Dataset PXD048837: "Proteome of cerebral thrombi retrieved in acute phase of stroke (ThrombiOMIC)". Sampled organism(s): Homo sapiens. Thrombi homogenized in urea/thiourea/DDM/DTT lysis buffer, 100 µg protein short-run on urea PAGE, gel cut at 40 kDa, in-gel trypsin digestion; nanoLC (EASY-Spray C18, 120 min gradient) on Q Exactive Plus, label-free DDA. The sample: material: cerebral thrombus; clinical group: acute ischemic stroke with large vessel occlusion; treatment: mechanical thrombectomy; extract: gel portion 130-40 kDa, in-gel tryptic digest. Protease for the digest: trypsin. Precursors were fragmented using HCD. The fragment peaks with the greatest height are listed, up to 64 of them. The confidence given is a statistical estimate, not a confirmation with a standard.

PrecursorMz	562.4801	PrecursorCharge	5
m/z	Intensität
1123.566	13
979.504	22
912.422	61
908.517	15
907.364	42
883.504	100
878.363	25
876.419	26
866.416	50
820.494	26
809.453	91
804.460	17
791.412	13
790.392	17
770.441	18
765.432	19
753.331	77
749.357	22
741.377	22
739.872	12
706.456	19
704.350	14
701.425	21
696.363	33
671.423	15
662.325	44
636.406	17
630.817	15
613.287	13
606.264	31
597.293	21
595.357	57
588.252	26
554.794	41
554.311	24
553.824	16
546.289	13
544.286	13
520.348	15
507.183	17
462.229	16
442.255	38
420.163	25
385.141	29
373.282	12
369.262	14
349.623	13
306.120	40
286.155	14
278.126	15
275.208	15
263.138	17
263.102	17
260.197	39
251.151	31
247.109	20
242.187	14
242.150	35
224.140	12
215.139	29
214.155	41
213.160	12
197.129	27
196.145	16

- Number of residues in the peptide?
  Its length is 23 residues.

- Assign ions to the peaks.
  275.208 y2; 636.406 y5; 1123.566 y9; 630.817 y10^2; 704.350 y11^2; 739.872 y12^2; 790.392 y13^2; 213.160 b2; 369.262 b3; 595.357 b5; 809.453 b7; 908.517 b8

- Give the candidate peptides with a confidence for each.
  LVRPEVDVM(ox)C(pam)TAFHDNEETFLKK
Estimated confidence: almost certain, 99%